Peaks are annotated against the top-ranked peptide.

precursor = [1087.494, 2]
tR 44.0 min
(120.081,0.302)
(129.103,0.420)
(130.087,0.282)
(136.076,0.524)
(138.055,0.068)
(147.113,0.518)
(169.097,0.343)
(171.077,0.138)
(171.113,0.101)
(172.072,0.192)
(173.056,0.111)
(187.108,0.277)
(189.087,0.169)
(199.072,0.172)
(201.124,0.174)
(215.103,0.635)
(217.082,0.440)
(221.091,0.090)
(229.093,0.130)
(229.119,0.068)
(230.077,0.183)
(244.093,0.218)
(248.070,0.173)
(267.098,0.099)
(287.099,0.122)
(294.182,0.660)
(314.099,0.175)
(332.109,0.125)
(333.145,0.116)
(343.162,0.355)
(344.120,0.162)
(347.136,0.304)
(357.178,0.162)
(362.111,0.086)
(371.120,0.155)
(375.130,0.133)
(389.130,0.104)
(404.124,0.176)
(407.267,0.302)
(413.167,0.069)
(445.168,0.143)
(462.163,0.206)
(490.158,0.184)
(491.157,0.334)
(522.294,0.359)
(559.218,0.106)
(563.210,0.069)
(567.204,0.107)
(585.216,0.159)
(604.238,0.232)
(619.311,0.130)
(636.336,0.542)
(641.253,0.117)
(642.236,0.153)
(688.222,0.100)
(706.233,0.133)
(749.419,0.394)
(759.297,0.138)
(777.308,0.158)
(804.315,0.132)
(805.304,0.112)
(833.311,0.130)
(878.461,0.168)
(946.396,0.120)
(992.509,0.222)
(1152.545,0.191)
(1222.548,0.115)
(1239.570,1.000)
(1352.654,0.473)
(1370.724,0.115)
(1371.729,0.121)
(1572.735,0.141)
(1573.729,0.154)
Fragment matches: 147.113 [y1 +K], 294.182 [y2 +F], 407.267 [y3 +L], 522.294 [y4 +D], 636.336 [y5 +N], 749.419 [y6 +L], 878.461 [y7 +E], 992.509 [y8 +N], 1152.545 [y9 +C[+57.0215]], 1239.570 [y10 +S], 1352.654 [y11 +I], 1572.735 [y13 +GY], 215.103 [b2 +VD], 129.103 [y1-H2O], 130.087 [y1-NH3], 619.311 [y5-NH3], 1222.548 [y10-NH3], 413.167 [b4-H2O], 585.216 [b6-NH3], 641.253 [b7-H2O], 642.236 [b7-NH3], 804.315 [b8-H2O], 805.304 [b8-NH3], 187.108 [a2], 172.072 [int. GN], 173.056 [int. DG], 189.087 [int. DT-CO], 199.072 [int. DT-H2O], 201.124 [int. IS], 217.082 [int. DT], 221.091 [int. GY], 229.093 [int. GNG], 229.119 [int. DL], 230.077 [int. ND], 244.093 [int. NE], 248.070 [int. SC[+57.0215]], 287.099 [int. DGN], 314.099 [int. DTD-H2O], 332.109 [int. DTD], 343.162 [int. LND], 344.120 [int. DGNG], 357.178 [int. NEL], 362.111 [int. SC[+57.0215]N], 389.130 [int. DTDG], 404.124 [int. C[+57.0215]NE], 491.157 [int. SC[+57.0215]NE], 120.081 [F immonium], 136.076 [Y immonium], 1573.729 [y13 iso1]
Proposed peptide: VDTDGNGYISC[+57.0215]NELNDLFK, probability 0.99
Modified residues: carbamidomethylation on C11 | Theoretical neutral mass: 2172.9634 Da | Cleavages seen: 13 of 18 | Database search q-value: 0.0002 | Order taken from the database: V1-D2, T3-N6, G7-Y8

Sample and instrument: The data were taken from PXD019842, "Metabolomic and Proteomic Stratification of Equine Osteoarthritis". Organism of origin: Equus caballus. Experimental condition: material: synovial fluid; extract: native (no depletion). Cleavage enzyme: trypsin. The measurements were made on Q Exactive.